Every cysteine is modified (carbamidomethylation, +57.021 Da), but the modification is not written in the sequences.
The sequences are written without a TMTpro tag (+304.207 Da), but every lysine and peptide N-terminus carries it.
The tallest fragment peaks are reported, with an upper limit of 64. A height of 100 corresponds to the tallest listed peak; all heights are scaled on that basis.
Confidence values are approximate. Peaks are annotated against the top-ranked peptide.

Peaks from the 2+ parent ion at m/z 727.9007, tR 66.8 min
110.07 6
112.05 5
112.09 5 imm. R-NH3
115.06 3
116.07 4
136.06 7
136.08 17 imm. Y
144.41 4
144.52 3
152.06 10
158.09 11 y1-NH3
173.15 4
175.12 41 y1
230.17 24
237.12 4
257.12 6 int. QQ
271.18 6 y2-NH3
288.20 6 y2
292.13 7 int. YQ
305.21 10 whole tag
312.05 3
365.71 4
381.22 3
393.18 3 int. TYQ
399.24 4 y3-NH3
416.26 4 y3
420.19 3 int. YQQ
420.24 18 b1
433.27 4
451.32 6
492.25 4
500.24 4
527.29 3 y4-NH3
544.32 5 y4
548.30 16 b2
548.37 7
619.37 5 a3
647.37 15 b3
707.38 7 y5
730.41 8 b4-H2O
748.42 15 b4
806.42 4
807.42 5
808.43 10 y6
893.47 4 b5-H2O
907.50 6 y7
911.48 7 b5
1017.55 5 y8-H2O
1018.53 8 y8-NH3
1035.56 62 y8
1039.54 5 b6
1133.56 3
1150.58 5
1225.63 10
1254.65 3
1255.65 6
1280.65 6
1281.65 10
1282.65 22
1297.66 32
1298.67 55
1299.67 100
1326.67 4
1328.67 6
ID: DQVTYQQLR, probability 99%
Calculated monoisotopic mass: 1453.7850 Da
Precursor error: +1.3 ppm
Matched intensity: 46%
Bond coverage: 8 of 8
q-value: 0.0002
Protein match: Epiplakin (EPPK1, P58107)
Protein positions: 1410-1418
Species: Homo sapiens
Order taken from the database: none

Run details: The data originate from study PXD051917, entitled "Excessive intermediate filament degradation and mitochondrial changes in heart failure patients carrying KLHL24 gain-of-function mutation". The analysed material came from Homo sapiens. Peptides were generated by digestion with trypsin. Run on Orbitrap Exploris 480, fragmented with HCD.